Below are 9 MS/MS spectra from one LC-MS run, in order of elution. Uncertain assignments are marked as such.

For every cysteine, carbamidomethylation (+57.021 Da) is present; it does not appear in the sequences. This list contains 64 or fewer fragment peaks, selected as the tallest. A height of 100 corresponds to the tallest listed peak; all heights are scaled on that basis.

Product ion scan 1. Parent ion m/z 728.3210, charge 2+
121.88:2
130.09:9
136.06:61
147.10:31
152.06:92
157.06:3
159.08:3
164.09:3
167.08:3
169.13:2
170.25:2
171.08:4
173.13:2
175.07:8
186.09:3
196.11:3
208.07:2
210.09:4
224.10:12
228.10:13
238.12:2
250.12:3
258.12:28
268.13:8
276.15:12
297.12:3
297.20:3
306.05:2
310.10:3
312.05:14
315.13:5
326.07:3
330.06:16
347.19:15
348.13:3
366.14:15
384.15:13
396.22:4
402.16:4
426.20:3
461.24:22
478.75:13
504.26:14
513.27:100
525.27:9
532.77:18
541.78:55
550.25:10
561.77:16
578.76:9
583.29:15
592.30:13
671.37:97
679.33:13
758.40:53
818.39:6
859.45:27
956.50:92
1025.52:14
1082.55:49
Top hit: SSTGS(ph)PTSPLNAEK 99%
Ions assigned: 513.27: y10-H3PO4++; 671.37: y6; 956.50: y9; 541.78: y11-H3PO4++; 758.40: y7; 1082.55: y11-H3PO4; 859.45: y8; 461.24: y4; 347.19: y3; 1025.52: y10-H3PO4; 478.75: y9++; 592.30: y12-H3PO4++; 679.33: precursor-H3PO4++; 276.15: y2; 525.27: internal PLNAE; 130.09: y1-NH3; 175.07: b2; 315.13: b4-H2O; 396.22: internal PLNA; 402.16: b5-H3PO4; 159.08: internal TG; 326.07: internal TGS(ph); 186.09: internal NA; 157.06: b2-H2O

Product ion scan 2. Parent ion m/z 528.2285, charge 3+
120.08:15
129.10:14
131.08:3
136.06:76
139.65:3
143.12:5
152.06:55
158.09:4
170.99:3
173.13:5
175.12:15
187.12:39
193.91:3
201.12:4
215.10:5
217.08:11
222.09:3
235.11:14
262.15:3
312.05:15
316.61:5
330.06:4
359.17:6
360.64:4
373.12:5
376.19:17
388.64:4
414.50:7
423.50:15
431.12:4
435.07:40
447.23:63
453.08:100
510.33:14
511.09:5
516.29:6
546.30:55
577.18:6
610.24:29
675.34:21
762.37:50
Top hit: TGS(ph)HNMLSEVANSR 65%; or T(ph)GSHNMLSEVANSR 30%
Ions assigned for the leading candidate: 447.23: y4; 546.30: y5; 762.37: y7; 610.24: b6-H3PO4; 675.34: y6; 376.19: y3; 175.12: y1; 577.18: b5; 359.17: y3-NH3; 158.09: y1-NH3; 131.08: a2

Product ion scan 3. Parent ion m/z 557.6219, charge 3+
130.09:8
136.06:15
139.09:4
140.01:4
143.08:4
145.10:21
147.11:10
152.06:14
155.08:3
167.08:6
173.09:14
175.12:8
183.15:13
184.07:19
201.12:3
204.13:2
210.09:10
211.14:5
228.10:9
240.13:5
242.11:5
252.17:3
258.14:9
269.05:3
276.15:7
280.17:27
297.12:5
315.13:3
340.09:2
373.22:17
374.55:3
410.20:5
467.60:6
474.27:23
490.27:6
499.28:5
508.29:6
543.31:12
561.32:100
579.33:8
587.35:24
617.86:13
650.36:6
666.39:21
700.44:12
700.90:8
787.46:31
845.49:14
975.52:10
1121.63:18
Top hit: TAS(ph)PLPLRPDAPVEK 99%
Ions assigned: 561.32: y10++; 666.39: y12++; 145.10: a2; 1121.63: y10; 173.09: b2; 617.86: y11++; 183.15: internal PL-CO; 543.31: y5; 147.11: y1; 258.14: y2-H2O; 700.90: y13-H3PO4++; 130.09: y1-NH3; 579.33: internal PLRPD; 276.15: y2; 650.36: internal PLRPDA; 242.11: b3-H3PO4; 211.14: internal PL; 155.08: b2-H2O; 340.09: b3

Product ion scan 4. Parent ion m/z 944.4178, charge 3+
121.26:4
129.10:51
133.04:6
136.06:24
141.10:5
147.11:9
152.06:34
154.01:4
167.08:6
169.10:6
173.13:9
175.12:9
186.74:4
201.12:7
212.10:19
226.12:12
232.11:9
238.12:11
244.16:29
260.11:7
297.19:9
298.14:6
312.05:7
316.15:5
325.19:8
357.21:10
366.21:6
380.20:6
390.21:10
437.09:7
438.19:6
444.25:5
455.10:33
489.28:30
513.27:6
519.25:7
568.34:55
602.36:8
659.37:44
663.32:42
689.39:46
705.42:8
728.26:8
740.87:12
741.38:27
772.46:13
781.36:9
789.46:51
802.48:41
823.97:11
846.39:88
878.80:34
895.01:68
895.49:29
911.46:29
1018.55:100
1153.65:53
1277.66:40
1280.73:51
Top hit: SLDNKGDT(ph)DGEDQVCVSEISIVTNR 55%; or S(ph)LDNKGDTDGEDQVCVSEISIVTNR 30%
Ions assigned for the leading candidate: 1018.55: y9; 689.39: y6; 802.48: y7; 1277.66: y11; 489.28: y4; 390.21: y3; 173.13: a2; 175.12: y1; 728.26: b13++; 602.36: y5; 201.12: b2; 298.14: b3-H2O; 133.04: imm. C(cam); 316.15: b3

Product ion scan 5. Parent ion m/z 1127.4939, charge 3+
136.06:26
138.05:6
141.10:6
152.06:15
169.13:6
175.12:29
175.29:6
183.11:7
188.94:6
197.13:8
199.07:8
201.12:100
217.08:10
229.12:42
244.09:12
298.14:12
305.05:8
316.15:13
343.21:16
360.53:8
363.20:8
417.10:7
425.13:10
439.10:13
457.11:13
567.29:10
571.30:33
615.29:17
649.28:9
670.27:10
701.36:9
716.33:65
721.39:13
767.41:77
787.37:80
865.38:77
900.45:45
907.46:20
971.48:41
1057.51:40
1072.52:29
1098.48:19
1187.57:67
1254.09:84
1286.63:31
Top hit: DISEGGES(ph)PVVQSDEEEVQVDTALATSHTDR 65%; or DISEGGESPVVQS(ph)DEEEVQVDTALATSHTDR 25%
Ions assigned for the leading candidate: 201.12: a2; 787.37: y7; 1187.57: y11; 716.33: y6; 900.45: y8; 229.12: b2; 971.48: y9; 1286.63: y12; 175.12: y1; 1072.52: y10; 615.29: y5; 316.15: b3; 244.09: internal EGG; 298.14: b3-H2O; 670.27: b7-H2O; 217.08: internal SE; 197.13: internal PV; 199.07: internal SE-H2O; 169.13: internal PV-CO

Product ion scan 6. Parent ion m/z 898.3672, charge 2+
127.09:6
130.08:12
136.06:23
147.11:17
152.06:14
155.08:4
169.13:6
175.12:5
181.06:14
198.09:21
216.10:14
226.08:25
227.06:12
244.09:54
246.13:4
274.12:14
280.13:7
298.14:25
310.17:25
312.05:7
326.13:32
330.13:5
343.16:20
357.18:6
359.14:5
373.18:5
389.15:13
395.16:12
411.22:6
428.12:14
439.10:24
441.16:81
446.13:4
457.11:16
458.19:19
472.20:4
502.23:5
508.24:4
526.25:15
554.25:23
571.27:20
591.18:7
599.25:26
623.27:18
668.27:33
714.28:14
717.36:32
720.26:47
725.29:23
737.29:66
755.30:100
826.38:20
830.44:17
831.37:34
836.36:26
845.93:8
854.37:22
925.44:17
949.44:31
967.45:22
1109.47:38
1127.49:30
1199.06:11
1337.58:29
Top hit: QDVDLCLVSS(ph)CEYK 90%; or QDVDLCLVS(ph)SCEYK 5%
Ions assigned for the leading candidate: 755.30: y6-H3PO4; 441.16: b4-NH3; 244.09: b2; 668.27: y5-H3PO4; 326.13: b3-NH3; 1127.49: y9-H3PO4; 599.25: y4; 310.17: y2; 226.08: b2-H2O; 554.25: b5-NH3; 854.37: y7-H3PO4; 967.45: y8-H3PO4; 571.27: b5; 826.38: b7-H2O; 343.16: b3; 458.19: b4; 147.11: y1; 925.44: b8-H2O; 714.28: b6-NH3; 274.12: internal LC; 216.10: a2; 389.15: internal DLC; 227.06: b2-NH3; 130.08: y1-NH3; 502.23: internal DLCL; 330.13: internal DVD; 246.13: internal LC-CO

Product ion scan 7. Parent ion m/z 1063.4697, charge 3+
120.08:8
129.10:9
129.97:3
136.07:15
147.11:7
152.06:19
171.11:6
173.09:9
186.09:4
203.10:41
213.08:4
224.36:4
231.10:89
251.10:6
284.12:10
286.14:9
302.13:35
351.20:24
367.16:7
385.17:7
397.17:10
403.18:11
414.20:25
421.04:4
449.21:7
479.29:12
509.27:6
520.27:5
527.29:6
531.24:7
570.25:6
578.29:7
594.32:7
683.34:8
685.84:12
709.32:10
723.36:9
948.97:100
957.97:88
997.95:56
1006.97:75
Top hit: TEATQGLDYVPSAGTIS(ph)PTSS(ph)LEEDKGFK 30%; or TEATQGLDYVPSAGTIS(ph)PTS(ph)SLEEDKGFK 20%; or TEATQGLDYVPSAGTIS(ph)PT(ph)SSLEEDKGFK 10%; or TEATQGLDYVPS(ph)AGTIS(ph)PTSSLEEDKGFK 5%
Ions assigned for the leading candidate: 231.10: b2; 1006.97: y19-H3PO4++; 203.10: a2; 302.13: b3; 414.20: internal QGLD; 351.20: y3; 479.29: y4; 403.18: b4; 709.32: y12++; 284.12: b3-H2O; 173.09: internal AT; 723.36: y6; 286.14: internal GLD; 129.10: y1-H2O; 120.08: imm. F; 683.34: b7-H2O; 594.32: y5; 147.11: y1; 531.24: b5; 385.17: b4-H2O; 570.25: b6-H2O; 171.11: internal GL; 213.08: b2-H2O

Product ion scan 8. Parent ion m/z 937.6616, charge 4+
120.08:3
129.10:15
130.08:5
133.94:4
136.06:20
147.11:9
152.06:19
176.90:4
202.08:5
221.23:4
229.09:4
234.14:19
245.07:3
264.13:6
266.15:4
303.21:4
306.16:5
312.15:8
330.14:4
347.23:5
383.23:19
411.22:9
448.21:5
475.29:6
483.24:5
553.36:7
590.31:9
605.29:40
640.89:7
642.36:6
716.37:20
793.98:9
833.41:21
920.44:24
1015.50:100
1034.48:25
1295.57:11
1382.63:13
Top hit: (pyro)-QSLVPAHPMAPPS(ph)PSTTSSNNNSSSSSNSGWDQLSK 35%; or (pyro)-QSLVPAHPMAPPSPSTTS(ph)SNNNSSSSSNSGWDQLSK 10%; or (pyro)-QSLVPAHPMAPPSPSTTSS(ph)NNNSSSSSNSGWDQLSK 10%; or (pyro)-QSLVPAHPMAPPSPS(ph)TTSSNNNSSSSSNSGWDQLSK 10%
Ions assigned for the leading candidate: 1015.50: b10; 1034.48: y9; 920.44: y8; 833.41: y7; 716.37: b7; 234.14: y2; 383.23: a4; 129.10: y1-H2O; 1295.57: y12; 411.22: b4; 590.31: y5; 147.11: y1; 312.15: b3; 475.29: y4; 306.16: internal PAH; 130.08: y1-NH3; 202.08: internal SN; 347.23: y3; 229.09: internal NN; 266.15: internal APP

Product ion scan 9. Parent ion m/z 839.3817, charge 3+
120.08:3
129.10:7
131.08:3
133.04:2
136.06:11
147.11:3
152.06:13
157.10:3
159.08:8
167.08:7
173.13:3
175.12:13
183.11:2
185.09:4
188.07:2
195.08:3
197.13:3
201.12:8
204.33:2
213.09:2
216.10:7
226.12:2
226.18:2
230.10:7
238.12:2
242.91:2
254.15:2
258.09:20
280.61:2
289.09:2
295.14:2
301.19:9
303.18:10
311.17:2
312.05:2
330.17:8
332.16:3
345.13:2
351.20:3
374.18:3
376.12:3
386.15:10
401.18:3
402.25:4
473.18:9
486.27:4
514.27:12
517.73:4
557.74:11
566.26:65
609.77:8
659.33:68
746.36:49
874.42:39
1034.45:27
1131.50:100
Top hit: LS(ph)PAYSLGSLTGASPCQSPCVQR 40%; or LSPAYSLGSLTGAS(ph)PCQSPCVQR 15%; or LSPAYSLGS(ph)LTGASPCQSPCVQR 15%; or LSPAYSLGSLT(ph)GASPCQSPCVQR 15%
Ions assigned for the leading candidate: 1131.50: y9; 659.33: y5; 566.26: y9++; 746.36: y6; 874.42: y7; 1034.45: y8; 258.09: internal PC; 175.12: y1; 514.27: b5-H3PO4; 557.74: y9-NH3++; 303.18: y2; 386.15: internal PCQ; 473.18: internal SPCQ; 159.08: internal TG; 330.17: y5++; 201.12: internal SL; 609.77: y10++; 230.10: internal PC-CO; 167.08: internal SP-H2O; 216.10: internal QS; 402.25: y3; 517.73: y8++; 185.09: internal SP; 332.16: internal PAY; 351.20: b4-H3PO4; 157.10: internal SP-CO; 131.08: internal TG-CO; 173.13: internal SL-CO; 289.09: internal CQ; 133.04: imm. C(cam); 183.11: b2-H3PO4

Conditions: The biological source of the sample is Homo sapiens. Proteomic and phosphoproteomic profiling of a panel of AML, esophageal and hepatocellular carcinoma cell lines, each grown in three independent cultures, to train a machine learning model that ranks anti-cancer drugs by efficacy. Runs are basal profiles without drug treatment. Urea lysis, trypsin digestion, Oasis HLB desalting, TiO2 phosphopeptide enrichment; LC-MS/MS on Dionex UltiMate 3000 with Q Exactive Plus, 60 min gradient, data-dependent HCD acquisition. The sample: material: cancer cell line. Digest: trypsin. Instrument = Q Exactive Plus.